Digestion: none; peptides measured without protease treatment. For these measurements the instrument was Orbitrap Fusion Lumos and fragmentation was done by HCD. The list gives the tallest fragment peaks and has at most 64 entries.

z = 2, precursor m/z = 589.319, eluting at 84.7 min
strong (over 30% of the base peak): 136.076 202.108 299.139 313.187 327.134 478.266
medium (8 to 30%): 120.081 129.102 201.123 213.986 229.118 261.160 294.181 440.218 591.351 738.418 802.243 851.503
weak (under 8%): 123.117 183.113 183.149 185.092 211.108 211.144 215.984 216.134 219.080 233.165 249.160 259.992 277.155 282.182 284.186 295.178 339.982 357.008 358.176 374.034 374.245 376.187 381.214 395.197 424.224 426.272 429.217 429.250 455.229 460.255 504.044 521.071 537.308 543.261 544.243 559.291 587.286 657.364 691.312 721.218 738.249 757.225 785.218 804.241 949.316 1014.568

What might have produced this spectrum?
#1 YYIFIPSKF, probability 0.99

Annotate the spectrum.
- 294.181: y2
- 381.214: y3
- 478.266: y4
- 591.351: y5
- 738.418: y6
- 851.503: y7
- 1014.568: y8
- 327.134: b2
- 440.218: b3
- 587.286: b4
- 277.155: y2-NH3
- 460.255: y4-H2O
- 299.139: a2
- 559.291: a4
- 183.149: internal IP-CO
- 185.092: internal PS
- 211.144: internal IP
- 216.134: internal SK
- 233.165: internal IF-CO
- 261.160: internal IF
- 295.178: internal PSK-H2O
- 313.187: internal PSK
- 374.245: internal IFI
- 424.224: internal YIF
- 426.272: internal IPSK
- 537.308: internal YIFI
- 120.081: imm(F)
- 136.076: imm(Y)